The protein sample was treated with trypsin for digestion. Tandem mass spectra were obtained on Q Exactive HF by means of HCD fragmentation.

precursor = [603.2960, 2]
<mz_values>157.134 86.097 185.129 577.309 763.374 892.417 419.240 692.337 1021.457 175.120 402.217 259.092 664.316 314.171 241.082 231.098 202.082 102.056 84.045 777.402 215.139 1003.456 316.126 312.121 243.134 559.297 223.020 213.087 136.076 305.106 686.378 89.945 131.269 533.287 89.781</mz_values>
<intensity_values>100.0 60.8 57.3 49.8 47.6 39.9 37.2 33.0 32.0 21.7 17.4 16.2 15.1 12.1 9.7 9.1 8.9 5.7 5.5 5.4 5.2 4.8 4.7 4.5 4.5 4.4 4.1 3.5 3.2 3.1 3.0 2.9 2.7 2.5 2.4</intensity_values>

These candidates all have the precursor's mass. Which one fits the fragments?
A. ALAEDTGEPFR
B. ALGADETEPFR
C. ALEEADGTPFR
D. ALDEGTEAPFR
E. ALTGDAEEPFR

Pick C, ALEEADGTPFR. Totals of matched b and y ions: 4 for A, 4 for B, 9 for C, 5 for D and 4 for E.

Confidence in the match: secure, 99%
Matched peaks: 84.05 (imm E-H2O), 86.10 (imm L/I), 102.06 (imm E), 157.13 (a2), 175.12 (y1), 185.13 (b2), 215.14 (int LE-CO), 231.10 (int EE-CO), 241.08 (int EE-H2O), 243.13 (int LE), 259.09 (int EE), 314.17 (b3), 402.22 (y3-NH3), 419.24 (y3), 559.30 (y5-H2O), 577.31 (y5), 692.34 (y6), 763.37 (y7), 892.42 (y8), 1003.46 (y9-H2O), 1021.46 (y9)